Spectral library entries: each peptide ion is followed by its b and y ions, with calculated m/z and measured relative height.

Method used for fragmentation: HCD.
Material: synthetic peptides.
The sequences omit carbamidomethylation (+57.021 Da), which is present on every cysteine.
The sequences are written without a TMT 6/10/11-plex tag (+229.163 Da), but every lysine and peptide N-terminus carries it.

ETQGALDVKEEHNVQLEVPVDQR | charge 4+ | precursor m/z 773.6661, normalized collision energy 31
713.394: 1000 y6; 637.339: 870 b13+++; 713.048: 710 b15+++;
303.178: 670 y2; 614.326: 660 y5; 670.362: 600 b14+++;
793.757: 560 b17+++; 955.521: 490 y8; 842.437: 350 y7;
1083.579: 350 y9; 829.954: 310 b11++; 750.743: 270 b16+++;
599.325: 250 b12+++; 826.780: 230 b18+++; 765.432: 210 b10++;
898.483: 190 b12++; 944.489: 160 b7; 1005.039: 120 b14++;
1182.648: 120 y10; 307.666: 90 y5++; 700.911: 90 b9++;
716.378: 80 b5; 717.378: 80 y12++; 930.496: 80 b21+++;
1239.666: 60 b18++; 1296.691: 60 y11; 716.725: 50 y16+++;
829.462: 50 b6; 1069.068: 50 b15++; 1190.131: 50 b17++;
175.119: 40 y1; 645.341: 40 b4; 418.204: 30 y3;
781.900: 30 y13++; 359.213: 20 b1; 517.273: 20 y4;
588.319: 20 b3; 816.441: 20 y19+++; 1043.557: 20 b8;
1132.098: 20 y17++; 460.260: 10 b2; 1025.050: 10 y15++;
1125.610: 10 b16++

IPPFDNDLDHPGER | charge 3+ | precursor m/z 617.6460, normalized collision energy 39
343.254: 1000 b1; 458.236: 800 y4; 595.295: 560 y5;
710.322: 170 y6; 175.119: 160 y1; 298.151: 110 y5++;
799.455: 110 b5; 440.307: 100 b2; 684.428: 90 b4;
823.406: 80 y7; 361.183: 70 y3; 754.842: 70 y13++;
1028.525: 70 b7; 1256.636: 50 b9; 706.315: 40 y12++;
938.433: 40 y8; 1052.476: 40 y9; 1167.503: 40 y10;
412.206: 30 y7++; 229.622: 20 y4++; 355.664: 20 y6++;
469.720: 20 y8++; 526.741: 20 y9++; 1411.624: 20 y12;
304.162: 10 y2; 657.789: 10 y11++; 913.498: 10 b6;
1314.571: 10 y11

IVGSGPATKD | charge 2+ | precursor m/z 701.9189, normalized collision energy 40
343.254: 1000 b1; 442.323: 400 b2; 1060.584: 370 y9;
961.515: 360 y8; 817.462: 250 y6; 491.303: 230 y2;
499.344: 230 b3; 592.350: 220 y3; 760.440: 220 y5;
586.376: 210 b4; 643.398: 210 b5; 904.494: 150 y7;
635.400: 120 b9++; 811.488: 100 b7; 663.387: 50 y4;
912.535: 50 b8; 740.450: 30 b6; 380.724: 20 y5++

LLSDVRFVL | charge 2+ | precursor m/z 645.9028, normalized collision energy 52
658.397: 1000 b4; 343.254: 990 b1; 456.338: 390 b2;
633.408: 330 y5; 231.170: 200 y2; 543.370: 180 b3;
757.466: 70 b5; 534.340: 50 y4; 457.287: 40 b6++;
132.102: 30 y1; 835.467: 30 y7; 378.239: 10 y3;
948.551: 10 y8

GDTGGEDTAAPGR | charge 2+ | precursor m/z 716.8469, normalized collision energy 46
861.379: 1000 b7; 329.193: 852 y3; 572.315: 797 y6;
402.219: 771 b2; 175.119: 676 y1; 1031.475: 392 y11;
617.309: 365 b5; 746.352: 284 b6; 560.288: 257 b4;
962.426: 257 b8; 400.230: 243 y4; 471.267: 176 y5;
503.266: 149 b3; 687.342: 149 y7

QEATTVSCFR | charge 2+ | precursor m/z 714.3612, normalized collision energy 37
175.119: 1000 y1; 760.404: 620 b5; 941.451: 540 y8;
487.271: 520 b2; 358.229: 500 b1; 1070.494: 470 y9;
659.356: 360 b4; 946.504: 290 b7; 558.308: 270 b3;
1253.603: 240 b9; 870.414: 220 y7; 859.472: 210 b6;
668.318: 150 y5; 769.366: 150 y6; 569.250: 140 y4;
322.187: 130 y2; 482.218: 100 y3

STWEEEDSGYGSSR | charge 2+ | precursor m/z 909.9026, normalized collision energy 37
713.321: 1000 y7; 1106.484: 310 b7; 317.202: 290 b1;
418.250: 270 b2; 733.372: 260 b4; 175.119: 210 y1;
862.414: 190 b5; 1086.433: 170 y10; 828.348: 160 y8;
604.329: 150 b3; 957.391: 130 y9; 1250.537: 130 b9;
1215.476: 120 y11; 991.457: 110 b6; 1401.555: 110 y12;
1502.603: 100 y13; 626.289: 90 y6; 406.204: 70 y4;
262.151: 60 y2; 569.268: 50 y5; 1193.516: 50 b8;
349.183: 40 y3; 1413.601: 30 b10; 1470.622: 20 b11

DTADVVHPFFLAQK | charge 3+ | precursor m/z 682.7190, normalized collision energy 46
632.309: 1000 b4; 731.377: 310 b5; 376.276: 160 y1;
575.371: 150 y3; 830.446: 130 b6; 504.334: 110 y2;
345.197: 90 b1; 446.245: 60 b2; 517.282: 60 b3;
688.456: 60 y4; 835.524: 40 y5; 484.256: 20 b7++;
982.592: 10 y6; 1079.645: 10 y7

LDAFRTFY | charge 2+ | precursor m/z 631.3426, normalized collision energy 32
804.404: 1000 y6; 458.281: 790 b2; 416.748: 400 b5++;
919.431: 390 y7; 540.806: 330 b7++; 529.318: 300 b3;
676.387: 280 b4; 343.254: 200 b1; 467.271: 180 b6++;
329.150: 170 y2; 182.081: 120 y1; 733.367: 70 y5;
586.298: 50 y4; 933.536: 20 b6

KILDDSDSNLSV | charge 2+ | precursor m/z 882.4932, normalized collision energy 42
623.358: 1000 b7++; 666.874: 300 b8++; 723.896: 300 b9++;
205.118: 100 y2; 565.845: 90 b6++; 928.623: 90 b4;
1043.650: 90 b5; 1245.709: 80 b7; 700.512: 70 b2;
813.596: 40 b3; 118.086: 30 y1; 1446.784: 30 b9;
1332.741: 20 b8

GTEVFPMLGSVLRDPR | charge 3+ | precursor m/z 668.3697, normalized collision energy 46
272.172: 1000 y2; 175.119: 580 y1; 517.282: 290 b3;
616.350: 230 b4; 763.419: 190 b5; 388.239: 50 b2;
287.192: 40 b1; 991.512: 40 b7; 866.469: 20 b14++;
808.955: 10 b13++; 899.506: 10 y8

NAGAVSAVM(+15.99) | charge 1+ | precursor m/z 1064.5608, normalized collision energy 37
543.309: 1000 b4; 729.409: 610 b6; 642.377: 570 b5;
472.272: 450 b3; 800.446: 380 b7; 344.213: 330 b1;
415.250: 220 b2; 899.515: 130 b8; 166.053: 40 y1;
265.122: 30 y2

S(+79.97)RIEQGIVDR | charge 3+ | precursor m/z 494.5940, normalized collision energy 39
175.119: 1000 y1; 559.320: 310 y5; 389.214: 220 y3;
290.146: 100 y2; 687.378: 100 y6; 816.421: 80 y7;
490.742: 70 b6++; 502.298: 70 y4; 929.505: 50 y8;
277.138: 40 b2++; 543.307: 30 y9++; 397.169: 20 b1;
547.284: 20 b7++

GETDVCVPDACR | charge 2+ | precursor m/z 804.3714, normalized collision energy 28
406.187: 1000 y3; 632.309: 600 b4; 1202.556: 460 b9;
976.434: 420 y8; 990.476: 400 b7; 618.266: 230 y5;
891.408: 200 b6; 731.377: 150 b5; 175.119: 130 y1;
416.234: 120 b2; 877.365: 110 y7; 1192.509: 90 y10;
517.282: 60 b3; 1091.461: 60 y9; 287.192: 50 b1;
1273.593: 50 b10; 717.335: 40 y6; 1321.551: 30 y11;
335.150: 20 y2; 1433.624: 20 b11